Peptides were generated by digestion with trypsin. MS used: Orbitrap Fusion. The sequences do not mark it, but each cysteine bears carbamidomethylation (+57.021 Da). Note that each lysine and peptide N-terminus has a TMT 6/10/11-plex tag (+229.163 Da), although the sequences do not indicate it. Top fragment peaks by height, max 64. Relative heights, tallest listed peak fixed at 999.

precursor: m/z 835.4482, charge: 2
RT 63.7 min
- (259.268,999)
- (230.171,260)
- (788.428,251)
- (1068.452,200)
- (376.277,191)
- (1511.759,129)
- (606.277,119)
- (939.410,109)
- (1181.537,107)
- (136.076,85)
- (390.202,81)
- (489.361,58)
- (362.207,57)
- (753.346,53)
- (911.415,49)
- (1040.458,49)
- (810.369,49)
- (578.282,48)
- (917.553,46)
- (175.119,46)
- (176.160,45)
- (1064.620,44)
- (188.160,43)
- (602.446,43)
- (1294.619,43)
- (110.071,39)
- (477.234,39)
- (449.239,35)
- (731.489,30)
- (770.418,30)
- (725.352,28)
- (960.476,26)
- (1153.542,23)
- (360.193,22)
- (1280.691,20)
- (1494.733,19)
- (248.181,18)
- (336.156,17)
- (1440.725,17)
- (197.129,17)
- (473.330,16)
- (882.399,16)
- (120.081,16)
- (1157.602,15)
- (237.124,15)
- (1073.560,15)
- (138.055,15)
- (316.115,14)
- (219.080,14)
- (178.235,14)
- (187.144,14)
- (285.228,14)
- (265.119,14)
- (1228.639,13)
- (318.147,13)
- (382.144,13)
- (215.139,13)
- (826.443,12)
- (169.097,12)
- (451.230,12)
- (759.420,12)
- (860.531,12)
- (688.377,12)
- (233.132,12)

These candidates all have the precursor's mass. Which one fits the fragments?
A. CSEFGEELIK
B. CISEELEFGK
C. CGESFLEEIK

Answer: A (CSEFGEELIK).

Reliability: near certain
Marked peaks:
- y_1, 376.277
- y_2, 489.361
- y_3, 602.446
- y_4, 731.489
- y_5, 860.531
- y_6, 917.553
- y_7, 1064.620
- y_9, 1280.691
- b_1, 390.202
- b_2, 477.234
- b_3, 606.277
- b_4, 753.346
- b_5, 810.369
- b_6, 939.410
- b_7, 1068.452
- b_8, 1181.537
- b_9, 1294.619
- a_1, 362.207
- a_2, 449.239
- a_3, 578.282
- a_4, 725.352
- a_6, 911.415
- a_7, 1040.458
- a_8, 1153.542
- prec-H2O(2+), 826.443
- int(GEE), 316.115
- immonium F, 120.081
- tag ion, 230.171